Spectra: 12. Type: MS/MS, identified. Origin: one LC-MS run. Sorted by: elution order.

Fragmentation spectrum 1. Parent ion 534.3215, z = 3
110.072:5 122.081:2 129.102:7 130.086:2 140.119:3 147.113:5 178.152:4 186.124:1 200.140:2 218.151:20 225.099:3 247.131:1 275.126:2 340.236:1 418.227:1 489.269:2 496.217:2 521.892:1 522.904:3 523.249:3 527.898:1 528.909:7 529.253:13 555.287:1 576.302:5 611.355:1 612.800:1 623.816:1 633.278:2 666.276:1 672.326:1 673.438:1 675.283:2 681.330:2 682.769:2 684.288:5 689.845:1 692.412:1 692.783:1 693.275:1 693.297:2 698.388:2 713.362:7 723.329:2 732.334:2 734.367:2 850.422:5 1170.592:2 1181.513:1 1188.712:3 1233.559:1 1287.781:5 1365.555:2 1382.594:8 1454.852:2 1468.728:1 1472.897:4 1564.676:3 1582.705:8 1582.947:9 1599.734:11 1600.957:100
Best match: GAGKVTKSAQKAQKAK, probability 90%
Theoretical neutral mass: 1599.9420 Da
Precursor mass error: +0.4 ppm
What each peak is:
ion	m/z
y1	147.113
y2	218.151
y6	673.438
y11	1188.712
y12	1287.781
y14	1472.897
b14²⁺	692.412
b15	1454.852
y1-H2O	129.102
y1-NH3	130.086
y2-H2O	200.140
p	1600.957

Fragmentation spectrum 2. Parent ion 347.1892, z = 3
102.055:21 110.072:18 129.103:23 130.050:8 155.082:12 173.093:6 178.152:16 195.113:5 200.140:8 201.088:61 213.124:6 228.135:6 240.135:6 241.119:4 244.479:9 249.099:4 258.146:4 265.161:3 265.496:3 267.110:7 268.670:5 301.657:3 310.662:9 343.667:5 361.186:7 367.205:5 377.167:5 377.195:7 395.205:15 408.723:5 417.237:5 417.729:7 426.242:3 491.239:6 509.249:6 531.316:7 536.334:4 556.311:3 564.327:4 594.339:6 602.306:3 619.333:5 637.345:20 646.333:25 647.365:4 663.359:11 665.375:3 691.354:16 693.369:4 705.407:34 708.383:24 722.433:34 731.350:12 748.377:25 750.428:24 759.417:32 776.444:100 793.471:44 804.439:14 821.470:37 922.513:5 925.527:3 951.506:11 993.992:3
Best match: KEHKNLAEA, probability 95%
Theoretical neutral mass: 1038.5458 Da
Precursor mass error: -0.0 ppm
What each peak is:
ion	m/z
b2	258.146
b3	395.205
b5	637.345
b6	750.428
b7	821.470
y2-H2O	201.088
b2-H2O	240.135
b2-NH3	241.119
b3-H2O	377.195
b5-H2O	619.333
b5-NH3²⁺	310.662
b7-NH3	804.439
a6	722.433
a7	793.471
internal EHKN	509.249
immonium E	102.055
immonium H	110.072

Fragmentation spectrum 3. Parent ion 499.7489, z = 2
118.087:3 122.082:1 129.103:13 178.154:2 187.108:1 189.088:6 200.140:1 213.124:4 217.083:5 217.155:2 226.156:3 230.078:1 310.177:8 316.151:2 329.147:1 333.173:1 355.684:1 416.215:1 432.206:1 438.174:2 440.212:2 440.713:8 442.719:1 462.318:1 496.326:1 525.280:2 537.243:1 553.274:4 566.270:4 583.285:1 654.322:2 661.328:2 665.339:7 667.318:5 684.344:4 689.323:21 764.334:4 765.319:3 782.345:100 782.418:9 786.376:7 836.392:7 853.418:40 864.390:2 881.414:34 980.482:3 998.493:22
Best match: SEKAHNDVV, probability 99%
Theoretical neutral mass: 997.4829 Da
Precursor mass error: +0.4 ppm
What each peak is:
ion	m/z
y1	118.087
y2	217.155
y5	583.285
y6	654.322
y7	782.418
b2	217.083
b4	416.215
b5	553.274
b6	667.318
b7	782.345
b8	881.414
b7-H2O	764.334
b7-NH3	765.319
b8-NH3	864.390
b8-H2O²⁺	432.206
a2	189.088
a5	525.280
a8	853.418
p	998.493
internal KA	200.140
internal ND	230.078
internal NDV	329.147
internal AHND	438.174

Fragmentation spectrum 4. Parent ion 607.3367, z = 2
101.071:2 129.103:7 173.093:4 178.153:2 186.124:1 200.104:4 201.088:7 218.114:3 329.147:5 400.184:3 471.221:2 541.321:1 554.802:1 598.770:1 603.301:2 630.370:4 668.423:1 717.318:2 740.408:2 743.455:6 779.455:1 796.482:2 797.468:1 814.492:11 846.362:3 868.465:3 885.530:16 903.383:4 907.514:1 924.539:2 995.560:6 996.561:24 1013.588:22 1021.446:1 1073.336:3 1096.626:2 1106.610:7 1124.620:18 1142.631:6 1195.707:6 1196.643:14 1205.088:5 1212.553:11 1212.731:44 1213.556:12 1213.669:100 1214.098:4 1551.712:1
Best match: AEQAALRQKQA, probability 99%
Theoretical neutral mass: 1212.6575 Da
Precursor mass error: +1.1 ppm
What each peak is:
ion	m/z
y2	218.114
y5	630.370
y6	743.455
y7	814.492
y8	885.530
y9	1013.588
y10	1142.631
b2	201.088
b3	329.147
b4	400.184
b5	471.221
b7	740.408
b8	868.465
b9	996.561
b10	1124.620
y2-H2O	200.104
y7-NH3	797.468
b10-H2O	1106.610
a2	173.093
a10	1096.626
p	1213.669
internal RQKQ	541.321
immonium Q	101.071

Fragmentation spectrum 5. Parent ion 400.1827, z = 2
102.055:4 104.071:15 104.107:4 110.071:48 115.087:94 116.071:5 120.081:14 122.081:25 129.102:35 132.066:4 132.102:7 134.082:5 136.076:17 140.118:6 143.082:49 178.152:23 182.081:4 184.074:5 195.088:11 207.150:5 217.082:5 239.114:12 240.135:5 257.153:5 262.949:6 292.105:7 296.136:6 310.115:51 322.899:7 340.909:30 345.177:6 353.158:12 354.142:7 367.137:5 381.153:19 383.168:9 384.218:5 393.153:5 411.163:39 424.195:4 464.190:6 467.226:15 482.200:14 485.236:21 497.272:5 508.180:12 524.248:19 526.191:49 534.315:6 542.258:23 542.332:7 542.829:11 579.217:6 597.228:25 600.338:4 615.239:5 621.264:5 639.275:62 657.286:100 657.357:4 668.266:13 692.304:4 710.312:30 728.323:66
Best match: AADGHTDL, probability 99%
Theoretical neutral mass: 798.3508 Da
Precursor mass error: +0.1 ppm
What each peak is:
ion	m/z
y1	132.102
y4	485.236
y5	542.258
y6	657.286
y7	728.323
b2	143.082
b7	668.266
y4-H2O	467.226
y5-H2O	524.248
y6-H2O	639.275
y7-H2O	710.312
a2	115.087
internal GH	195.088
internal TD	217.082
internal HT	239.114
internal GHT	296.136
internal DGH	310.115
internal HTD	354.142
internal ADGH	381.153
internal DGHT	411.163
immonium H	110.071

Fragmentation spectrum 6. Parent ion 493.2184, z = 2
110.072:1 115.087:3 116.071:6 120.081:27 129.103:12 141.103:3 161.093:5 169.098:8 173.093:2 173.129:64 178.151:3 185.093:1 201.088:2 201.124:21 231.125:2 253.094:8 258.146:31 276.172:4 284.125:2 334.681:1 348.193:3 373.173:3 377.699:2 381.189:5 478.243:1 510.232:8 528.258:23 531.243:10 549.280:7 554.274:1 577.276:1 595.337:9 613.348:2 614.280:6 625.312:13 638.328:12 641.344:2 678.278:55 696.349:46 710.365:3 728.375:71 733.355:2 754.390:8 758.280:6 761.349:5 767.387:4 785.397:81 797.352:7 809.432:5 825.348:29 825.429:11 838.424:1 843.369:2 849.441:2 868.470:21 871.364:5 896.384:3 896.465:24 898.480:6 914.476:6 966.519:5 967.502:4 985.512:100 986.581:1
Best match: KESDAM[+15.9949]FAA, probability 99%
Theoretical neutral mass: 984.4222 Da
Precursor mass error: -0.0 ppm
What each peak is:
ion	m/z
y2	161.093
b2	258.146
b5	531.243
b6	678.278
b7	825.348
b8	896.384
b6-CH4SO	614.280
b7-CH4SO	761.349
a7	797.352
immonium F	120.081
Further peaks fit a co-eluting peptide: SLFKHDPAA (2+), giving b2 201.124, b3 348.193, y4 373.173, y5 510.232, b5 613.348, y6 638.328, b6 728.375, y7 785.397, b7 825.429, b8 896.465, y8 898.480

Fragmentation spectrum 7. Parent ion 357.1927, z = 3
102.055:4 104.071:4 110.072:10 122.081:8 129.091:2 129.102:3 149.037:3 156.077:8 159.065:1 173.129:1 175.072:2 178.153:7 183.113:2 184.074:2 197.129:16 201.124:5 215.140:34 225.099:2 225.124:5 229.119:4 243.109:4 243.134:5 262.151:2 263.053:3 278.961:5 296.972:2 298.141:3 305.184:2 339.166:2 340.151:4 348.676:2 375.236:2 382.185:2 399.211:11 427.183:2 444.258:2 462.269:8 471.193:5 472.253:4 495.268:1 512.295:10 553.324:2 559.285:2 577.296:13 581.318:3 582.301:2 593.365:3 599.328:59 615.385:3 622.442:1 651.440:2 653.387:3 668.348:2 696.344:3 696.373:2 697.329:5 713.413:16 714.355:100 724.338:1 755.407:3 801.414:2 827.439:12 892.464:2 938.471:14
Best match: LELDSIRSH, probability 99%
Theoretical neutral mass: 1068.5564 Da
Precursor mass error: -0.1 ppm
What each peak is:
ion	m/z
y1	156.077
y2	243.109
y3	399.211
y4	512.295
y5	599.328
y6	714.355
y7	827.439
b2	243.134
y2-H2O	225.099
y3-NH3	382.185
y4-NH3	495.268
y5-H2O	581.318
y5-NH3	582.301
y6-H2O	696.344
y6-NH3	697.329
y6-H2O²⁺	348.676
y8-H2O	938.471
b2-H2O	225.124
a2	215.140
internal SI-CO	173.129
internal SI-H2O	183.113
internal SI	201.124
internal LD	229.119
internal SIRS	444.258
internal DSIR	472.253
immonium E	102.055
immonium H	110.072

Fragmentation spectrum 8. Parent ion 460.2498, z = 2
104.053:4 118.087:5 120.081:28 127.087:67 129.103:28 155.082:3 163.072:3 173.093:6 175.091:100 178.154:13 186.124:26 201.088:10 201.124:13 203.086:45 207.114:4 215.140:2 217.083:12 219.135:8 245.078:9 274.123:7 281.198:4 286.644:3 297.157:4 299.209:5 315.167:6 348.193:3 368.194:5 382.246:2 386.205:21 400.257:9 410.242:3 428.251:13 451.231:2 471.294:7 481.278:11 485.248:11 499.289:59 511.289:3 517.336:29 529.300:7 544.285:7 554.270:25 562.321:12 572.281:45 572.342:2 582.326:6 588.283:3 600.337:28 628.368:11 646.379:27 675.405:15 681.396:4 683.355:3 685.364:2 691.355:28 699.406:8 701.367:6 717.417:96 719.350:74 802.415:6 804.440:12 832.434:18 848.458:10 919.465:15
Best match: AMAEGKITV, probability 99%
Theoretical neutral mass: 918.4845 Da
Precursor mass error: +0.6 ppm
What each peak is:
ion	m/z
y1	118.087
y2	219.135
y5	517.336
y6	646.379
y7	717.417
y8	848.458
b2	203.086
b3	274.123
b6	588.283
b7	701.367
b8	802.415
y2-H2O	201.124
y6-H2O	628.368
y7-H2O	699.406
b7-H2O	683.355
a2	175.091
internal EGK-H2O	297.157
internal GKI	299.209
internal EGK	315.167
internal AEGK	386.205
internal GKIT	400.257
internal EGKI	428.251
immonium M	104.053

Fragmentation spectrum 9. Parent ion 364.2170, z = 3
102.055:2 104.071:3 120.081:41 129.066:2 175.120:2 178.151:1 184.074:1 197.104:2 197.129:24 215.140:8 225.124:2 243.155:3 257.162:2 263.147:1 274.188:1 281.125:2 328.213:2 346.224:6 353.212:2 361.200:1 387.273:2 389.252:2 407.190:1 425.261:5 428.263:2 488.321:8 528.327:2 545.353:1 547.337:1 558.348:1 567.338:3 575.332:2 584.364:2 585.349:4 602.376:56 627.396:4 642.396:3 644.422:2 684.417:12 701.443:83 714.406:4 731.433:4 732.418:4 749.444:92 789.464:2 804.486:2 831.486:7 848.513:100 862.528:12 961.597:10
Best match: ELFGRTIRV, probability 99%
Theoretical neutral mass: 1089.6295 Da
Precursor mass error: -0.3 ppm
What each peak is:
ion	m/z
y2	274.188
y3	387.273
y4	488.321
y5	644.422
y6	701.443
y7	848.513
y8	961.597
y2-NH3	257.162
y5-NH3	627.396
y6-NH3	684.417
y7-NH3	831.486
b2-H2O	225.124
a1	102.055
a2	215.140
internal FGR	361.200
internal GRTI	428.263
immonium F	120.081

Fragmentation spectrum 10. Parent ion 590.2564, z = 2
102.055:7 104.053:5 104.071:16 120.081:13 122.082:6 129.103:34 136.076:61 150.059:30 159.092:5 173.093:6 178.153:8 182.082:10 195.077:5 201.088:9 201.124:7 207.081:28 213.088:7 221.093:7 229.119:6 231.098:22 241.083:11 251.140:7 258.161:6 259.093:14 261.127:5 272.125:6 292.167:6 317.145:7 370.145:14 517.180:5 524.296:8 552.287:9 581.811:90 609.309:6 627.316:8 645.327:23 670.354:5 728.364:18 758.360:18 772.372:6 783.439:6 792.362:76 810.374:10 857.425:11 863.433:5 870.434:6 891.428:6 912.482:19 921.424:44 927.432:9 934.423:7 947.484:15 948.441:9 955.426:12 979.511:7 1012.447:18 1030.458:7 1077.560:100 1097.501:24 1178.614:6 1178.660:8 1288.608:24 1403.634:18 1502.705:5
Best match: EEYKLM[+15.9949]YGM, probability 99%
Theoretical neutral mass: 1178.4988 Da
Precursor mass error: -0.5 ppm
What each peak is:
ion	m/z
y1	150.059
y2	207.081
y3	370.145
y4	517.180
y6	758.360
y7	921.424
b2	259.093
b6	810.374
b8	1030.458
y7-CH4SO	857.425
b2-H2O	241.083
b5-H2O	645.327
b6-H2O	792.362
b7-H2O	955.426
b8-H2O	1012.447
a1	102.055
a2	231.098
internal YKLM[+15.9949]	552.287
immonium M	104.053
immonium Y	136.076

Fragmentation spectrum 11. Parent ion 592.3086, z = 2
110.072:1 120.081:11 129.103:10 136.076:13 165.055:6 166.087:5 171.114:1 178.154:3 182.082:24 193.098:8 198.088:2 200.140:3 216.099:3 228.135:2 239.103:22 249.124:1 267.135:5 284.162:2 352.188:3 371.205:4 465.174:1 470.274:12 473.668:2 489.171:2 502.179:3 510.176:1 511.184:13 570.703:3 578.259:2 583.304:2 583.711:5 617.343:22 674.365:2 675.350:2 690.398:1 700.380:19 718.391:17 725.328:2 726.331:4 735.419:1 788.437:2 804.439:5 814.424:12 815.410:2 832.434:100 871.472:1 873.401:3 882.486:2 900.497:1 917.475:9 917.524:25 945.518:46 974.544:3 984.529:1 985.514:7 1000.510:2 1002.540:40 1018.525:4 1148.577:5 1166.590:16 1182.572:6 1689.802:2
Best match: RVDVFTNLGY, probability 99%
Theoretical neutral mass: 1182.6033 Da
Precursor mass error: -0.6 ppm
What each peak is:
ion	m/z
y1	182.082
y2	239.103
y3	352.188
b3	371.205
b4	470.274
b5	617.343
b6	718.391
b7	832.434
b8	945.518
b9	1002.540
b6-H2O	700.380
b7-H2O	814.424
b7-NH3	815.410
b9-H2O	984.529
b9-NH3	985.514
a6	690.398
a7	804.439
a8	917.524
a9	974.544
p-H2O²⁺	583.304
internal LG	171.114
internal TN-H2O	198.088
internal NL-CO	200.140
internal TN	216.099
internal NL	228.135
internal FT	249.124
immonium F	120.081
immonium Y	136.076

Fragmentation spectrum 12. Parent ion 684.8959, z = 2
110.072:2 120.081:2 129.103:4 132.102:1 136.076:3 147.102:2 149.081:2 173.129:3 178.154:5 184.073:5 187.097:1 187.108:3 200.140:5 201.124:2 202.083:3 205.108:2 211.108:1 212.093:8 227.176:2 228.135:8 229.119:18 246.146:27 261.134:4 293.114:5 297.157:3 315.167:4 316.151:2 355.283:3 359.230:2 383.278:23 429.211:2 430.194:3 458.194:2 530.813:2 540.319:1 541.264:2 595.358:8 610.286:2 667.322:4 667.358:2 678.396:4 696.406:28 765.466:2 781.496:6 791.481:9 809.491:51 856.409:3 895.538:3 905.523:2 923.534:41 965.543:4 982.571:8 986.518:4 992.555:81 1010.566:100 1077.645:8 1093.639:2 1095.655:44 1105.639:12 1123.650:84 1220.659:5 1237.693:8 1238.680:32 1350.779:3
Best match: RLLPDTINSINL, probability 99%
Theoretical neutral mass: 1367.7773 Da
Precursor mass error: -0.0 ppm
What each peak is:
ion	m/z
y1	132.102
y2	246.146
y3	359.230
y9	986.518
b3	383.278
b5	595.358
b6	696.406
b7	809.491
b8	923.534
b9	1010.566
b10	1123.650
b11	1237.693
y2-H2O	228.135
y2-NH3	229.119
b6-H2O	678.396
b7-H2O	791.481
b8-H2O	905.523
b9-H2O	992.555
b10-H2O	1105.639
b11-NH3	1220.659
a3	355.283
a7	781.496
a8	895.538
a9	982.571
a10	1095.655
internal SI-CO	173.129
internal NS-H2O	184.073
internal SI	201.124
internal NS	202.083
internal LL	227.176
internal INS-H2O	297.157
internal INS	315.167
internal NSIN	429.211
internal PDTIN	541.264

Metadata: In terms of species, the sample is from Homo sapiens. HLA class I complexes immunoprecipitated with W6/32 antibody, eluted with acetic acid, peptides separated on ProSwift RP-1S into two pooled fractions (even/odd), label-free, Orbitrap Fusion Lumos. No enzymatic digestion preceded the measurement of these peptides. The instrument used was Orbitrap Fusion Lumos.